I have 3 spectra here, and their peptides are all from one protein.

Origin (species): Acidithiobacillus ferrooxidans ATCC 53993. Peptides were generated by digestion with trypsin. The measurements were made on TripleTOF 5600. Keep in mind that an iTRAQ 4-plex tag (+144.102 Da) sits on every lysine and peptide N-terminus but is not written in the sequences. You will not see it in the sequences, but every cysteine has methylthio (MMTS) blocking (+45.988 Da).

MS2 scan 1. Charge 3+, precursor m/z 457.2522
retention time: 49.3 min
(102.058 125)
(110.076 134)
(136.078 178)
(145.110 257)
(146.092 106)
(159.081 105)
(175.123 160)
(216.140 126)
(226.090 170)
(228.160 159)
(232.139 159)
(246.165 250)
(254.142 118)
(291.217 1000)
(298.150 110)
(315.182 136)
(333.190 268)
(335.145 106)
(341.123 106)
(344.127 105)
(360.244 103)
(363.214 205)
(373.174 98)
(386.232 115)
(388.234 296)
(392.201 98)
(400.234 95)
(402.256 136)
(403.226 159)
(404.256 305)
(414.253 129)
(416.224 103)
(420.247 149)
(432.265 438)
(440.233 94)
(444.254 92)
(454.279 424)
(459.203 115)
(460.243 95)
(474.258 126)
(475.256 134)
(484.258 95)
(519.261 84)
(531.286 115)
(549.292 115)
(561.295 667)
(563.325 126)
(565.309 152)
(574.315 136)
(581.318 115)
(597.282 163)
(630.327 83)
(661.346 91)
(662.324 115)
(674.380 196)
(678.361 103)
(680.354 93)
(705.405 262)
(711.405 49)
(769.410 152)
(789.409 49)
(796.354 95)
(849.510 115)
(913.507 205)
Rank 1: STVEINQYK
Conf.: 99%
Next best: -
Ions assigned:
ion	m/z
imm Y	136.078
tag ion	145.110
b1	232.139
y1	291.217
b2-H2O	315.182
b2	333.190
a3	404.256
b3-H2O	414.253
b3	432.265
y2	454.279
b4	561.295
y3-NH3	565.309
b5	674.380

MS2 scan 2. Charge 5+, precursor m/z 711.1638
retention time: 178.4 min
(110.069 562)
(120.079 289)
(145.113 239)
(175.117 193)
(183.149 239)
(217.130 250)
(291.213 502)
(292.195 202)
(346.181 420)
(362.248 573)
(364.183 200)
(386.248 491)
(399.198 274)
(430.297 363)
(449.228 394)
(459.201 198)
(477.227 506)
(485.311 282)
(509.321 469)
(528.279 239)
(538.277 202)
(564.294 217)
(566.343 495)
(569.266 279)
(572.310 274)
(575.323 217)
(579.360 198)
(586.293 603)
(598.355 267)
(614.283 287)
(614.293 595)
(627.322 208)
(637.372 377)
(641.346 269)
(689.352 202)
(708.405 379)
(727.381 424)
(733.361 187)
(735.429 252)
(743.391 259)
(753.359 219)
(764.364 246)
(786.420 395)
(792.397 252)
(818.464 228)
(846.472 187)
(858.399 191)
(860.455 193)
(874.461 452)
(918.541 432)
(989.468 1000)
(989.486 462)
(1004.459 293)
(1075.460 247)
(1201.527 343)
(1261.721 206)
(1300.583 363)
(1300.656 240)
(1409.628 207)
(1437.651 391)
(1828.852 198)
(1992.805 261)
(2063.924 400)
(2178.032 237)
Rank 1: GGSMHLFDPDVHFMGGYALVGGPFPLAAGFAK
Conf.: 99%
Next best: -
Ions assigned:
ion	m/z
imm H	110.069
imm F	120.079
y1	291.213
b3	346.181
y2	362.248
b6++	364.183
GPFP internal	399.198
a4	449.228
b4	477.227
y3	509.321
y4	566.343
b5	614.283
y5	637.372
y6	708.405
b6	727.381
b14++	858.399
y8	918.541
b8	989.468
b10	1201.527
b11	1300.583
b12	1437.651
b18	2063.924

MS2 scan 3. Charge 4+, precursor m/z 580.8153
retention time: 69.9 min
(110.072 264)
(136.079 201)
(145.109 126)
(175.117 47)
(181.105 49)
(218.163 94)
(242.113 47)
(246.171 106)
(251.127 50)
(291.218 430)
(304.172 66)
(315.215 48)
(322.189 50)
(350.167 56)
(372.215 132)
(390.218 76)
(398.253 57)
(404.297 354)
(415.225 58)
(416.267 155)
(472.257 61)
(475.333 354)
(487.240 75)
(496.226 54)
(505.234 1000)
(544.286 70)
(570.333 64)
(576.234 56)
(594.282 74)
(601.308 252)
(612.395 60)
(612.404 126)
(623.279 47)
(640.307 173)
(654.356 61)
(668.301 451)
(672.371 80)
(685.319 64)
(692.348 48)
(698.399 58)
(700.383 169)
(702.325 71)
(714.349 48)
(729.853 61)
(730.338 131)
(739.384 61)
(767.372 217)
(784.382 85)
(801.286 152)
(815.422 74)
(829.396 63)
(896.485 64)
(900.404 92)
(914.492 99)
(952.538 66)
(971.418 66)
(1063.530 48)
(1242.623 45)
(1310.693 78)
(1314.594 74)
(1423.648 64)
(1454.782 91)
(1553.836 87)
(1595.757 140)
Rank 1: TGSDYVVTGYRDHIHALK
Conf.: 99%
Next best: -
Ions assigned:
ion	m/z
imm H	110.072
imm Y	136.079
tag ion	145.109
a1	218.163
y1	291.218
IHA internal	322.189
y2	404.297
y3	475.333
b4	505.234
y4	612.395
a5	640.307
b5	668.301
b12++	729.853
b6	767.372
y11	1454.782
y12	1553.836
b13	1595.757

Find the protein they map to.
Pyruvate dehydrogenase E1 component subunit alpha (pdhA, A0A179BPG4).

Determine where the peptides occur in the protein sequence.
TGSDYVVTGYRDHIHALK (55-72), GGSMHLFDPDVHFMGGYALVGGPFPLAAGFAK (96-127), STVEINQYK (184-192).

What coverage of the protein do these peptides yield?
59 of 328 residues; coverage 18%.